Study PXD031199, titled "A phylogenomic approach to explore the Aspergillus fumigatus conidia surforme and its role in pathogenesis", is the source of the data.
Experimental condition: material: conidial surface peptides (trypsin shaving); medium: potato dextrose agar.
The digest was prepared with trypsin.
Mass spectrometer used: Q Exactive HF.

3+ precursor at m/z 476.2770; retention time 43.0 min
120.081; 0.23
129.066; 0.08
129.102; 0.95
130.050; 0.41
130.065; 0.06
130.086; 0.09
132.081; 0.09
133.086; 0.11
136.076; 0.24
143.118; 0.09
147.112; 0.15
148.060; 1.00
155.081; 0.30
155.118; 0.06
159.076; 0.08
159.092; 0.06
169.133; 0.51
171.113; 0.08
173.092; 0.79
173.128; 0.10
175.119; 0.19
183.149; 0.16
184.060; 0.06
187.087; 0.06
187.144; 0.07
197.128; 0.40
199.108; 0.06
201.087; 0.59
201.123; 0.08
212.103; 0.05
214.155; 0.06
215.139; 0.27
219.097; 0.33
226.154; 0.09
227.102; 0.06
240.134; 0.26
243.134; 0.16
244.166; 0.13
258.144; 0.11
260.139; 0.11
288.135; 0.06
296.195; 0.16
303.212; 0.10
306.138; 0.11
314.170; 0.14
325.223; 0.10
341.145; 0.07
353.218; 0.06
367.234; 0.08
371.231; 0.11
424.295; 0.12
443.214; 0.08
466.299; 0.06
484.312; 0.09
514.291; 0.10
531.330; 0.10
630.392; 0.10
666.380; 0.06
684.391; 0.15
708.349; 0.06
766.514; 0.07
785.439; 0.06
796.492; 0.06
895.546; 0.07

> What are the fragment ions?
  148.060 y1
  173.092 a2
  201.087 b2
  130.050 y1-H2O
  219.097 y2
  296.195 PVV internal
  684.391 b6
  314.170 b3
  371.231 LEK internal
  325.223 KPV internal
  514.291 y5
  484.312 LEKL internal
  367.234 PVVA internal
  443.214 b4
  785.439 b7
  666.380 b6-H2O
  353.218 LEK-H2O internal

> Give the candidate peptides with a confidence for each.
AELEKLTKPVVAE (99%)

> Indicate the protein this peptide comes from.
PH domain-containing protein (Aud_007114, A0A8E0QXM9, Aspergillus udagawae), residues 219 to 231; it is shared, with other genes numbering 3.

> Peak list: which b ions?
b2, b3, b4, b6 and b7.

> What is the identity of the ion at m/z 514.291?
The ion observed at m/z 514.291 is y5. It represents the last 5 residues (PVVAE), charge 1+.